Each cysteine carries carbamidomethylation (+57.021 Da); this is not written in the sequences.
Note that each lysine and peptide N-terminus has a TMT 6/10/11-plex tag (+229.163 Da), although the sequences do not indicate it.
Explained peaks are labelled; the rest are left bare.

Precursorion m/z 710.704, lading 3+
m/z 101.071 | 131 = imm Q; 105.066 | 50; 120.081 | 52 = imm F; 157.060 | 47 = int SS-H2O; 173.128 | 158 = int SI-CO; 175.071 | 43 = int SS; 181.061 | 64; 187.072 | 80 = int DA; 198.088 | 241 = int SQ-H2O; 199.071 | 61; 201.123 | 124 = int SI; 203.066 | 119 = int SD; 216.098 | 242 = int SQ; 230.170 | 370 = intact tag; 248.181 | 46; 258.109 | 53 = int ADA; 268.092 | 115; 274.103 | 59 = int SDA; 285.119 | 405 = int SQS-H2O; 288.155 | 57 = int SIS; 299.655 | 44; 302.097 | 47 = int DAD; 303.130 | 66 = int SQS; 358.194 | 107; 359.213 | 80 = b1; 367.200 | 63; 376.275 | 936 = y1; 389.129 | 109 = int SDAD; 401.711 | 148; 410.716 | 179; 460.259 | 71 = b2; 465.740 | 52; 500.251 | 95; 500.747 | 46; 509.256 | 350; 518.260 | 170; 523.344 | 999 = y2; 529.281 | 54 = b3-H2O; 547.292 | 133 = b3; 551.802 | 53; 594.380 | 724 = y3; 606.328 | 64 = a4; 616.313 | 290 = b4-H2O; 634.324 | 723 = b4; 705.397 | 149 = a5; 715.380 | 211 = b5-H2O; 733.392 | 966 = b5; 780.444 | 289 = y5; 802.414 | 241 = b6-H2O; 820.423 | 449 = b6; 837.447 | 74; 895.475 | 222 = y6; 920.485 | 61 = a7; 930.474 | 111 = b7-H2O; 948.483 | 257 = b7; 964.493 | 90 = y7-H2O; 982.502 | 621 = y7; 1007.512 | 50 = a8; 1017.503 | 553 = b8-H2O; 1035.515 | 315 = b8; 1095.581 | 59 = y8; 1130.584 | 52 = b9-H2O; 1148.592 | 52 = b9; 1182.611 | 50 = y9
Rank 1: ETSSVSQSISDADAFK
Assignment confidence: firm
Next best: -
Modified residues: only the fixed ones | Theoretical neutral mass: 2129.0894 Da | Backbone bonds with an ion: 14 of 15 | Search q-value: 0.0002 | Source protein: TraB domain-containing protein (RCJMB04_3p9, Q5F403) | Location: 26-41 | Organism: Gallus gallus | Order not fixed by the main ion series: A12-D13

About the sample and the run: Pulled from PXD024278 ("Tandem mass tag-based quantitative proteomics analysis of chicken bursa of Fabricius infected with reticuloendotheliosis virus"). The biological source of the sample is Gallus gallus. Sample details: strain: specific-pathogen-free chicken; material: bursa of Fabricius; fraction: 5. The protease used was trypsin. Peptides were fragmented with HCD and the spectra were recorded on Q Exactive Plus.